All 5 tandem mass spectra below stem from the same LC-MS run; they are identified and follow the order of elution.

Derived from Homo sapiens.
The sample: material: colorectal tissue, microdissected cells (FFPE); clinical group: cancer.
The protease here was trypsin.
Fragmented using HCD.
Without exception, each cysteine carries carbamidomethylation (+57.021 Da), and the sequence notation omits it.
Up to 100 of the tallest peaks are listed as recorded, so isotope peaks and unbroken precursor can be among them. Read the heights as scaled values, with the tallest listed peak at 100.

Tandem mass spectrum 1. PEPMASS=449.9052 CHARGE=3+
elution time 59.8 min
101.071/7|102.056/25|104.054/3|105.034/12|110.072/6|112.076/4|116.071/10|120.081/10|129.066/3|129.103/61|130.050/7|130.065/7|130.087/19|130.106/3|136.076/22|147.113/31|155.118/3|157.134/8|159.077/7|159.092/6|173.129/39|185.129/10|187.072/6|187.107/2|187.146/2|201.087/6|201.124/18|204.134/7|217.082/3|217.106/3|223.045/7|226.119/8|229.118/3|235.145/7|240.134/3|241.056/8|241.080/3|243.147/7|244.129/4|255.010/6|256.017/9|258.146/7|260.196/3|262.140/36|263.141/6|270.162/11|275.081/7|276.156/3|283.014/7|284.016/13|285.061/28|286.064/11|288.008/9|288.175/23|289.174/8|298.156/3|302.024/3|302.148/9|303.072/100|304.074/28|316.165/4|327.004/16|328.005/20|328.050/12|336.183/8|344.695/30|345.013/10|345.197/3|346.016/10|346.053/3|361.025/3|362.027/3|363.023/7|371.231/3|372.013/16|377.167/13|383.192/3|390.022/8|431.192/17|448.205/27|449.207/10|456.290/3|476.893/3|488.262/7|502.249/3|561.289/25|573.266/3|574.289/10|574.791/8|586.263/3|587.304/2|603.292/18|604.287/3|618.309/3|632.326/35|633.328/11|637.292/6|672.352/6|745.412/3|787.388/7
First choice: TVKNCLALADDK
Confidence: near certain
Monoisotopic mass: 1346.6864 Da; Precursor error: +5.5 ppm; Protein: Core histone macro-H2A.1 (MACROH2A1, O75367); Position in protein: 290-301; Order taken from the database: T1-V2, K3-C5
Marked peaks:
129.10 y1-H2O
130.09 y1-NH3
147.11 y1
173.13 a2
201.12 b2
244.13 y2-H2O
262.14 y2
302.15 b5++
377.17 y3
448.21 y4
449.21 y4 13C
502.25 int VKNC
561.29 y5
574.29 y10++
574.79 y10++ 13C
586.26 b5-NH3
603.29 b5
632.33 y6
633.33 y6 13C
745.41 y7

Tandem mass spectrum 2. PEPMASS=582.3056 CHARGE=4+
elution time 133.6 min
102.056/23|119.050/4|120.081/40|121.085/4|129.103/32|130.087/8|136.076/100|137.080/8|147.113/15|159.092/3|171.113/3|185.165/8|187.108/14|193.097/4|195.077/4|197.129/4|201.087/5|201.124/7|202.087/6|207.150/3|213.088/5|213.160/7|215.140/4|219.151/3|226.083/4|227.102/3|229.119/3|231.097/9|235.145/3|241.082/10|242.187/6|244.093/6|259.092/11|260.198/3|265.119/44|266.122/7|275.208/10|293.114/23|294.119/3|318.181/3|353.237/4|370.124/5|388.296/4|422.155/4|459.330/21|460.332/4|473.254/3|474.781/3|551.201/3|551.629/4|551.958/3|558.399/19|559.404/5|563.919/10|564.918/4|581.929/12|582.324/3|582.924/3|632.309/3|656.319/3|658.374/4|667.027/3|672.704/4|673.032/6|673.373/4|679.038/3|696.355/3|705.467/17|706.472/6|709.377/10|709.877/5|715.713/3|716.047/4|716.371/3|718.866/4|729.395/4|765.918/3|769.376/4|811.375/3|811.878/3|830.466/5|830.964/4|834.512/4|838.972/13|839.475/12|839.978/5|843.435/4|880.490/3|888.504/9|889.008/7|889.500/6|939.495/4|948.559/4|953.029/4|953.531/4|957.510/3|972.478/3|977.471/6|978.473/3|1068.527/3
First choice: YEEEVSLRATAENEFVALKK
Confidence: near certain
Monoisotopic mass: 2325.1852 Da; Precursor error: +3.5 ppm; Order taken from the database: Y1-E2, S6-E12
Marked peaks:
102.06 immonium E
120.08 immonium F
121.09 immonium F 13C
129.10 y1-H2O
130.09 y1-NH3
136.08 immonium Y
137.08 immonium Y 13C
147.11 y1
171.11 int VA
187.11 int VS
201.09 int AE
201.12 int SL
226.08 int EN-H2O
229.12 int EV
231.10 int EE-CO
241.08 int EE-H2O
242.19 int LK
244.09 int EN
259.09 int EE
265.12 a2
266.12 a2 13C
275.21 y2
293.11 b2
294.12 b2 13C
318.18 int FVA
353.24 y6++
388.30 y3
422.16 b3
459.33 y4
460.33 y4 13C
474.78 y8++
551.20 b4
558.40 y5
559.40 y5 13C
705.47 y6
706.47 y6 13C
811.38 b14++
811.88 b14++ 13C
830.47 y15-NH3++
830.96 y15-NH3++ 13C
834.51 y7
838.97 y15++
839.48 y15++ 13C
839.98 y15++ 13C2
888.50 y16++
889.01 y16++ 13C
948.56 y8
953.03 y17++
953.53 y17++ 13C

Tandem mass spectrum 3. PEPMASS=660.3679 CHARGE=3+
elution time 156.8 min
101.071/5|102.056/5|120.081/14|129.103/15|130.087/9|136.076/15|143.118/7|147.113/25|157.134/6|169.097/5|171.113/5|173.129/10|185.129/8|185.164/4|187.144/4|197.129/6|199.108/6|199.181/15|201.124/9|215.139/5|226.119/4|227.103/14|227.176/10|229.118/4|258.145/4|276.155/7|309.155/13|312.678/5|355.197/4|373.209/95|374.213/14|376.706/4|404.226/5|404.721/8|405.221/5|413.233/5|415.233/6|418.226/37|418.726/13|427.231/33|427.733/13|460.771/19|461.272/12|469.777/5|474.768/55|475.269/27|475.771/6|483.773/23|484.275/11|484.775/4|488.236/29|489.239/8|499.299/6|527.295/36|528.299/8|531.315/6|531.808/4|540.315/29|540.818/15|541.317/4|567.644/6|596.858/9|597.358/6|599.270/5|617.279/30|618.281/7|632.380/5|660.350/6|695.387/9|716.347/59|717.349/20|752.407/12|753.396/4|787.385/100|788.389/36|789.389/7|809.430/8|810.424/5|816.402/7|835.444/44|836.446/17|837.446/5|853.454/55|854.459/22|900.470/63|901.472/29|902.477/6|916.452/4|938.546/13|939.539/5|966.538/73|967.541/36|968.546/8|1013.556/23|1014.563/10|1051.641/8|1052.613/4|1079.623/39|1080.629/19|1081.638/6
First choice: REQIPAGTLLLAVEDPEK
Confidence: near certain
Monoisotopic mass: 1978.0735 Da; Precursor error: +4.2 ppm; Protein: L-fucose kinase (FCSK, Q8N0W3); Position in protein: 35-52; Order taken from the database: R1-I4
Marked peaks:
101.07 immonium Q
102.06 immonium E
129.10 y1-H2O
130.09 y1-NH3
143.12 int AV-CO
147.11 y1
157.13 int LA-CO
169.10 int PA
171.11 int AV
185.13 int LA
187.14 int TL-CO
197.13 int TL-H2O
199.11 int PE-CO
199.18 int LL-CO
201.12 int VE-CO
215.14 int TL
226.12 int PAG
227.10 int PE
227.18 int LL
229.12 int VE
258.15 y2-H2O
276.16 y2
312.68 b5++
355.20 y3-H2O
373.21 y3
374.21 y3 13C
376.71 b7++
418.23 b8-H2O++
418.73 b8-H2O++ 13C
427.23 b8++
427.73 b8++ 13C
474.77 b9-H2O++
475.27 b9-H2O++ 13C
475.77 b9-H2O++ 13C2
483.77 b9++
484.28 b9++ 13C
484.78 b9++ 13C2
488.24 y4
489.24 y4 13C
499.30 a4
527.30 b4
528.30 b4 13C
531.32 b10-H2O++
540.32 b10++
540.82 b10++ 13C
541.32 b10++ 13C2
596.86 b11++
597.36 b11++ 13C
599.27 y5-H2O
617.28 y5
618.28 y5 13C
632.38 b12++
695.39 b6
716.35 y6
717.35 y6 13C
752.41 b7
787.39 y7
788.39 y7 13C
789.39 y7 13C2
835.44 b8-H2O
836.45 b8-H2O 13C
837.45 b8-H2O 13C2
853.45 b8
854.46 b8 13C
900.47 y8
901.47 y8 13C
902.48 y8 13C2
938.55 a9
966.54 b9
967.54 b9 13C
968.55 b9 13C2
1013.56 y9
1014.56 y9 13C
1079.62 b10
1080.63 b10 13C
1081.64 b10 13C2

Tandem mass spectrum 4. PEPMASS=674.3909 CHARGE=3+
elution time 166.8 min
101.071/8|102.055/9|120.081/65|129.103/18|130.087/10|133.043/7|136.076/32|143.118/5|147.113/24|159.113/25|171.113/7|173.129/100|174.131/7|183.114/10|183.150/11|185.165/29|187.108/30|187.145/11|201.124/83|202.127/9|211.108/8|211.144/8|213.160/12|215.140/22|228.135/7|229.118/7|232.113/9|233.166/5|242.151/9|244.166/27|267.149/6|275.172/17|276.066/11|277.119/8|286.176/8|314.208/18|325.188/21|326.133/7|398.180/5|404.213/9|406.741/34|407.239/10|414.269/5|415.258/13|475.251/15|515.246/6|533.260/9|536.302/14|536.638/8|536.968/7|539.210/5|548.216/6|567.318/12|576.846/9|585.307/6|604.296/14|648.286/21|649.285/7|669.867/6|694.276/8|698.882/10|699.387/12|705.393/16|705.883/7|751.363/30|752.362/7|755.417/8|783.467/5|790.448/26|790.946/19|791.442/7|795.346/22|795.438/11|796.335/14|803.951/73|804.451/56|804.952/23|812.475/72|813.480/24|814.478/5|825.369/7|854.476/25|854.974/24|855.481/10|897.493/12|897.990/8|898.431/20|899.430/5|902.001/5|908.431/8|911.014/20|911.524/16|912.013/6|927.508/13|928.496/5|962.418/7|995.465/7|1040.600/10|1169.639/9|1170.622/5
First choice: SLLTPLNLEIDPNAQRVK
Confidence: very likely
Monoisotopic mass: 2020.1317 Da; Precursor error: +9.5 ppm; Protein: Keratin, type II cuticular Hb4 (KRT84, Q9NSB2); Position in protein: 145-162; Order taken from the database: S1-L2, N7-L8, P12-V17
Marked peaks:
101.07 immonium Q
102.06 immonium E
129.10 y1-H2O
130.09 y1-NH3
147.11 y1
173.13 a2
174.13 a2 13C
183.11 b2-H2O
201.12 b2
202.13 b2 13C
314.21 b3
325.19 int PLN
406.74 y7++
407.24 y7++ 13C
415.26 b4
567.32 int PLNLE
698.88 y12++
699.39 y12++ 13C
755.42 y13++
795.44 y7-NH3
803.95 y14++
804.45 y14++ 13C
804.95 y14++ 13C2
812.48 y7
813.48 y7 13C
814.48 y7 13C2
854.48 y15++
854.97 y15++ 13C
855.48 y15++ 13C2
902.00 y16-H2O++
911.01 y16++
927.51 y8
1040.60 y9
1169.64 y10

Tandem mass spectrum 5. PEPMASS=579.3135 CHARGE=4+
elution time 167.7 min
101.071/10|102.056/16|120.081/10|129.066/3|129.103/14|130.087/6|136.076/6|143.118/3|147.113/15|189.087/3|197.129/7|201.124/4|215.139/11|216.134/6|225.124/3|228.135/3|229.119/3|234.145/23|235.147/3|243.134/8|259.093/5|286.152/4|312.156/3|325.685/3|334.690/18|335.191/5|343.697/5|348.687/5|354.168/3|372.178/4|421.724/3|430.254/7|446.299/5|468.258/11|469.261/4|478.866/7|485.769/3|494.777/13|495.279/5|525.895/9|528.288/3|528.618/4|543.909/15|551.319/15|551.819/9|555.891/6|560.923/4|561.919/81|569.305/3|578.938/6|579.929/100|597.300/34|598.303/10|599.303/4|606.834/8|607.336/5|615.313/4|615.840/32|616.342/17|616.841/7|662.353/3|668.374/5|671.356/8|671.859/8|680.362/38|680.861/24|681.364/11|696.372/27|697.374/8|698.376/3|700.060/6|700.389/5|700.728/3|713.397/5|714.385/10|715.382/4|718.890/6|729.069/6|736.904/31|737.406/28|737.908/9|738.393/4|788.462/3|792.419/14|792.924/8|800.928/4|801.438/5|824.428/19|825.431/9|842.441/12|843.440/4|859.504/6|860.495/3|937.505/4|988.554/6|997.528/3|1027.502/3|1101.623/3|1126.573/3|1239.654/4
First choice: ESLREVQLEELEAARDLVSK
Confidence: near certain
Monoisotopic mass: 2313.2176 Da; Precursor error: +3.1 ppm; Protein: Galactokinase (GALK1, P51570); Position in protein: 253-272; Order taken from the database: L3-E5, A14-D16, L17-V18
Marked peaks:
101.07 immonium Q
102.06 a1
129.10 y1-H2O
130.09 y1-NH3
147.11 y1
189.09 a2
201.12 int SL
215.14 y4-NH3++
216.13 y2-H2O
225.12 int LE-H2O
228.14 int VQ
229.12 int EV
234.15 y2
235.15 y2 13C
243.13 int LE
259.09 int EE
286.15 int RE
312.16 b3-H2O
348.69 b6-H2O++
354.17 int LEE-H2O
372.18 int LEE
421.72 b7++
430.25 y8++
446.30 y4
468.26 b4-H2O
469.26 b4-H2O 13C
485.77 y9-H2O++
494.78 y9++
495.28 y9++ 13C
551.32 y10++
551.82 y10++ 13C
597.30 b5-H2O
598.30 b5-H2O 13C
599.30 b5-H2O 13C2
606.83 y11-H2O++
607.34 y11-H2O++ 13C
615.31 b5
615.84 y11++
616.34 y11++ 13C
616.84 y11++ 13C2
671.36 y12-H2O++
671.86 y12-H2O++ 13C
680.36 y12++
680.86 y12++ 13C
681.36 y12++ 13C2
696.37 b6-H2O
697.37 b6-H2O 13C
698.38 b6-H2O 13C2
700.06 y18+++
700.39 y18+++ 13C
700.73 y18+++ 13C2
714.39 b6
715.38 b6 13C
729.07 y19+++
736.90 y13++
737.41 y13++ 13C
737.91 y13++ 13C2
788.46 y7
792.42 y14-NH3++
792.92 y14-NH3++ 13C
800.93 y14++
824.43 b7-H2O
825.43 b7-H2O 13C
842.44 b7
843.44 b7 13C
859.50 y8
937.51 b8-H2O
988.55 y9
1101.62 y10